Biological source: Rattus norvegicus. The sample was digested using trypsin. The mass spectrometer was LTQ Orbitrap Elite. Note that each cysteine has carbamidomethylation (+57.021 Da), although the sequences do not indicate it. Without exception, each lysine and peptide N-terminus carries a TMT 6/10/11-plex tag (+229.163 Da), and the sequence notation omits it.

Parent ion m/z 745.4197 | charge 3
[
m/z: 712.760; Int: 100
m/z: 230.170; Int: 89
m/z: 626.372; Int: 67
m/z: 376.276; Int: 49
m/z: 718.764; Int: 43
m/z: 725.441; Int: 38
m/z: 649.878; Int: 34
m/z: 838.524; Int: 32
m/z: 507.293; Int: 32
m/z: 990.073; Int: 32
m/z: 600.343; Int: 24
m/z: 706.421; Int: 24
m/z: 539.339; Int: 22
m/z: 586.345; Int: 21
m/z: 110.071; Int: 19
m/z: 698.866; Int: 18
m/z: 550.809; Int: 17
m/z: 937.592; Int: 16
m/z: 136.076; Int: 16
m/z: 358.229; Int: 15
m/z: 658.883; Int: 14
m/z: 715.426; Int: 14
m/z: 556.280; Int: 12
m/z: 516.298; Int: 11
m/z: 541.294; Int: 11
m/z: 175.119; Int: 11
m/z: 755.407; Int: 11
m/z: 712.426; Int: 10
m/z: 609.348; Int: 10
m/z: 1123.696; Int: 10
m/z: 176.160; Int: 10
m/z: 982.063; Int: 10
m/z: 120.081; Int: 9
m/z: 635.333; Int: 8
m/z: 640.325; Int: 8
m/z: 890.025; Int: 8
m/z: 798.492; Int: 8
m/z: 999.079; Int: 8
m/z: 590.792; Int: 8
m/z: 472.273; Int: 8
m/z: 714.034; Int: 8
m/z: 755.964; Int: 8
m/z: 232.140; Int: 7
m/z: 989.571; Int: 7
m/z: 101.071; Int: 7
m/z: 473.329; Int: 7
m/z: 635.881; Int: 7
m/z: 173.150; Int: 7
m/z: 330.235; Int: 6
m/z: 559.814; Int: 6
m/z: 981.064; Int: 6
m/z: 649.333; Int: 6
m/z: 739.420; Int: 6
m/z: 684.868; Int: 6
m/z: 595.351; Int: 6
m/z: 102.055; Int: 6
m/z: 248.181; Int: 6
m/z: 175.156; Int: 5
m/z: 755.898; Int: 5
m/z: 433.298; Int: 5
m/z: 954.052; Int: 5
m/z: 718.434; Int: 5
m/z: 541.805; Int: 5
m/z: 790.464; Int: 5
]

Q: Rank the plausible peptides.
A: QNS(ph)KDSVVLVSYK
Conf.: almost certain, 99%
Alternative assignments: none

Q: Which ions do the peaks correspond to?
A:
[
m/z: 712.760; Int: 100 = p-H3PO4+++
m/z: 230.170; Int: 89 = cleaved tag
m/z: 626.372; Int: 67 = y3+
m/z: 376.276; Int: 49 = y1+
m/z: 718.764; Int: 43 = n/a
m/z: 725.441; Int: 38 = y4+
m/z: 649.878; Int: 34 = b8-H3PO4++
m/z: 838.524; Int: 32 = y5+
m/z: 507.293; Int: 32 = b5-H3PO4++
m/z: 990.073; Int: 32 = n/a
m/z: 600.343; Int: 24 = b7-H3PO4++
m/z: 706.421; Int: 24 = b9-H3PO4++
m/z: 539.339; Int: 22 = y2+
m/z: 586.345; Int: 21 = n/a
m/z: 110.071; Int: 19 = n/a
m/z: 698.866; Int: 18 = b8++
m/z: 550.809; Int: 17 = b6-H3PO4++
m/z: 937.592; Int: 16 = y6+
m/z: 136.076; Int: 16 = immonium Y
m/z: 358.229; Int: 15 = b1+
m/z: 658.883; Int: 14 = n/a
m/z: 715.426; Int: 14 = n/a
m/z: 556.280; Int: 12 = b5++
m/z: 516.298; Int: 11 = n/a
m/z: 541.294; Int: 11 = b3-H3PO4+
m/z: 175.119; Int: 11 = n/a
m/z: 755.407; Int: 11 = b9++
m/z: 712.426; Int: 10 = n/a
m/z: 609.348; Int: 10 = y3-NH3+
m/z: 1123.696; Int: 10 = y8+
m/z: 176.160; Int: 10 = n/a
m/z: 982.063; Int: 10 = n/a
m/z: 120.081; Int: 9 = n/a
m/z: 635.333; Int: 8 = n/a
m/z: 640.325; Int: 8 = b7-H2O++
m/z: 890.025; Int: 8 = y12-H3PO4++
m/z: 798.492; Int: 8 = y10++
m/z: 999.079; Int: 8 = n/a
m/z: 590.792; Int: 8 = b6-H2O++
m/z: 472.273; Int: 8 = b2+
m/z: 714.034; Int: 8 = n/a
m/z: 755.964; Int: 8 = n/a
m/z: 232.140; Int: 7 = n/a
m/z: 989.571; Int: 7 = n/a
m/z: 101.071; Int: 7 = immonium Q
m/z: 473.329; Int: 7 = n/a
m/z: 635.881; Int: 7 = n/a
m/z: 173.150; Int: 7 = n/a
m/z: 330.235; Int: 6 = a1+
m/z: 559.814; Int: 6 = n/a
m/z: 981.064; Int: 6 = n/a
m/z: 649.333; Int: 6 = b7++
m/z: 739.420; Int: 6 = p-H2O+++
m/z: 684.868; Int: 6 = n/a
m/z: 595.351; Int: 6 = n/a
m/z: 102.055; Int: 6 = n/a
m/z: 248.181; Int: 6 = n/a
m/z: 175.156; Int: 5 = n/a
m/z: 755.898; Int: 5 = n/a
m/z: 433.298; Int: 5 = n/a
m/z: 954.052; Int: 5 = n/a
m/z: 718.434; Int: 5 = n/a
m/z: 541.805; Int: 5 = n/a
m/z: 790.464; Int: 5 = n/a
]

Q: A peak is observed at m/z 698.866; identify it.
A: The signal at m/z 698.866 is annotated b8++: the first 8 residues (QNSKDSVV), charge 2+.